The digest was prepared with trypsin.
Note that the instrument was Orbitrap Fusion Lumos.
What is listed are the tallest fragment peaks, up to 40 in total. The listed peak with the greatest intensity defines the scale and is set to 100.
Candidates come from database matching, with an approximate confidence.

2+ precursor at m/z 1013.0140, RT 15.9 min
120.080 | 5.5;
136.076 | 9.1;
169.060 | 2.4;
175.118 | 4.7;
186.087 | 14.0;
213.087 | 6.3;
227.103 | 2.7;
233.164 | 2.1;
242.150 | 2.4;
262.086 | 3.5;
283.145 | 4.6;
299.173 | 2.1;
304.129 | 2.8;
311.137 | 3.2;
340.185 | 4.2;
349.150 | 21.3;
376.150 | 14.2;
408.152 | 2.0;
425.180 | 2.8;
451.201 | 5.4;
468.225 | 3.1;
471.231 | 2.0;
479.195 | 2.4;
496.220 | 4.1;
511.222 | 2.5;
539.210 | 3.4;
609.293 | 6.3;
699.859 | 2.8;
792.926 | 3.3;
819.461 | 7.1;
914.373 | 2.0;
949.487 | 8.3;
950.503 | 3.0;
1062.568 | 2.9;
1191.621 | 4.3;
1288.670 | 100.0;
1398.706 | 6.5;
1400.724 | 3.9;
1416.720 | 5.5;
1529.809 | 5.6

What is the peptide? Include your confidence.
ANYFLQPELMPSQLAFR
Match probability: 99%

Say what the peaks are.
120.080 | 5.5 imm(F);
136.076 | 9.1 imm(Y);
169.060 | 2.4 b2-NH3;
175.118 | 4.7 y1;
186.087 | 14.0 b2;
213.087 | 6.3 ?;
227.103 | 2.7 int PE;
233.164 | 2.1 ?;
242.150 | 2.4 int LQ;
262.086 | 3.5 ?;
283.145 | 4.6 int YF-CO;
299.173 | 2.1 ?;
304.129 | 2.8 ?;
311.137 | 3.2 int YF;
340.185 | 4.2 int PEL;
349.150 | 21.3 b3;
376.150 | 14.2 ?;
408.152 | 2.0 ?;
425.180 | 2.8 int NYF;
451.201 | 5.4 ?;
468.225 | 3.1 a4;
471.231 | 2.0 ?;
479.195 | 2.4 b4-NH3;
496.220 | 4.1 b4;
511.222 | 2.5 ?;
539.210 | 3.4 ?;
609.293 | 6.3 b5;
699.859 | 2.8 y12-H2O^2;
792.926 | 3.3 ?;
819.461 | 7.1 ?;
914.373 | 2.0 ?;
949.487 | 8.3 y8;
950.503 | 3.0 ?;
1062.568 | 2.9 y9;
1191.621 | 4.3 y10;
1288.670 | 100.0 y11;
1398.706 | 6.5 y12-H2O;
1400.724 | 3.9 ?;
1416.720 | 5.5 y12;
1529.809 | 5.6 y13

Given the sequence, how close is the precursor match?
The calculated m/z equals 1013.0168; accordingly, the error equals -2.7 ppm.

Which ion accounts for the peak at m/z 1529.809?
m/z 1529.809 is identified as y13, representing the last 13 residues (LQPELMPSQLAFR), charge 1+.